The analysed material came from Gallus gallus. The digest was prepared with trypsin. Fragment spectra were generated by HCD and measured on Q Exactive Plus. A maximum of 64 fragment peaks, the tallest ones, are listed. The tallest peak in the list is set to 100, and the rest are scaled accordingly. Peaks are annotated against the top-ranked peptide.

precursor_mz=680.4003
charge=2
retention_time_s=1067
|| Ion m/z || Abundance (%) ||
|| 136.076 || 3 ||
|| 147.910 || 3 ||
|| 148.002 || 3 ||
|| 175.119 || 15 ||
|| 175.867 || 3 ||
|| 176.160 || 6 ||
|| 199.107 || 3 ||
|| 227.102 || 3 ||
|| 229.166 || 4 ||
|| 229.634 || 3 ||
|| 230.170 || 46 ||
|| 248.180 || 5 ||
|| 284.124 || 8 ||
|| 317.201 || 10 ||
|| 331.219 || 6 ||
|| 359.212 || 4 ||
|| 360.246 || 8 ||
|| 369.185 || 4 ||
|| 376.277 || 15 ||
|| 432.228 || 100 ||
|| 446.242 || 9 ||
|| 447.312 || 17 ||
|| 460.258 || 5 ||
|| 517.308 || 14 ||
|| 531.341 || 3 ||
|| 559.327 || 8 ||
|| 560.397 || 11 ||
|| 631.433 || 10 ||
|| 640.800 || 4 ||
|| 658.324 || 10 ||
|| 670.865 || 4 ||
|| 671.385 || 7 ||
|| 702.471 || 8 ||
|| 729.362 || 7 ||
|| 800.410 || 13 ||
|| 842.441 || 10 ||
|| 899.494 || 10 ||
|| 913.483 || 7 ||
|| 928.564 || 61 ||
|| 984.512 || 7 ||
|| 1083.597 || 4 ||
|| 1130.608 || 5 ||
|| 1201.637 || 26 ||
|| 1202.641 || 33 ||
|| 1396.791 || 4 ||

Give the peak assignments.
376.277 [y1 +K[+229.1629]], 447.312 [y2 +A], 560.397 [y3 +L], 631.433 [y4 +A], 702.471 [y5 +A], 928.564 [y7 +PE], 317.201 [b1 +[+229.1629]-S], 432.228 [b2 +D], 658.324 [b4 +PE], 729.362 [b5 +A], 913.483 [b7 +AL], 984.512 [b8 +A], 671.385 [p-18^2+], 199.107 [internal-PE-28], 227.102 [internal-PE], 230.170 [cleaved tag]

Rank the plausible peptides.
{"[+229.1629]-SDPEAALAK[+229.1629]": 0.99}

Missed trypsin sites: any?
It has none.

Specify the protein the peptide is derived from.
UTP14A small subunit processome component (UTP14A, A0A8V0YPS6), residues 289 to 297.